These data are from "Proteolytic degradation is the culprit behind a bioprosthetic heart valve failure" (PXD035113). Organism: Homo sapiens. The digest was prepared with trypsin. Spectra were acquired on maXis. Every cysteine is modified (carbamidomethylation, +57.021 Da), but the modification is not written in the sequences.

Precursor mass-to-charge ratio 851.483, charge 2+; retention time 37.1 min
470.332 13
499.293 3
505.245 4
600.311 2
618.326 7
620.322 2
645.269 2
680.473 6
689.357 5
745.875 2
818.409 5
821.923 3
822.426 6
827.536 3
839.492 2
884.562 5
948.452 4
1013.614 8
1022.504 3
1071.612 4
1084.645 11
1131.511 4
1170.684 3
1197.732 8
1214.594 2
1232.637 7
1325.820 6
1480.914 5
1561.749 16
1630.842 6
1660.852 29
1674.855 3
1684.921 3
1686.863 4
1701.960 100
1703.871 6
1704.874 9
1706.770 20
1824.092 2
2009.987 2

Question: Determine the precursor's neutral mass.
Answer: It is 1700.951 Da, since (m/z − 1.00728) × 2 gives that value.

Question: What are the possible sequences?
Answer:
1) FNDKLAEGFPLPLLK, probability 0.99

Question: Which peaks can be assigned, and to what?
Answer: 470.33 is y_4 | 680.47 is y_6 +PL | 827.54 is y_7 +F | 884.56 is y_8 +G | 1013.61 is y_9 +E | 1084.65 is y_10 +A | 1197.73 is y_11 +L | 1325.82 is y_12 +K | 505.25 is b_4 | 618.33 is b_5 +L | 689.36 is b_6 +A | 818.41 is b_7 +E | 1022.50 is b_9 +GF | 1232.64 is b_11 +PL | 600.31 is b_5-H2O | 1701.96 is prec

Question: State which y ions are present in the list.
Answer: y4, y6, y7, y8, y9, y10, y11 and y12.

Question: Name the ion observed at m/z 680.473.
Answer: The annotation at m/z 680.473 is y_6, which stands for the last 6 residues (PLPLLK), charge 1+.

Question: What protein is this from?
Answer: Lipopolysaccharide-binding protein (LBP, P18428), residues 440 to 454.